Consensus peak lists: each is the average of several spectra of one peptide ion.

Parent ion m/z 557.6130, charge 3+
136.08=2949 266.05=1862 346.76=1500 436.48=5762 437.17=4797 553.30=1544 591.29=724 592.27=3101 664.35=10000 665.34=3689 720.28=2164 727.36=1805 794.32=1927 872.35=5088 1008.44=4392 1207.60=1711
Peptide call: SAPAHQASQEIGVYGR
ID confidence: high, 90%
Alternative assignments: -
Modifications: none | Elemental formula: C71H111N23O24
Annotation:
| m/z | ion |
|---|---|
| 664.35 | y6 |
| 1008.44 | y9 |
| 665.34 | y6 isotope |
| 592.27 | b6 |
| 136.08 | imm Y |
| 720.28 | b14^2+ |
| 1207.60 | y11 |

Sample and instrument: The sample is from Zea mays. Fragmented using HCD. MS2 resolution: low (0.5 m/z tolerance).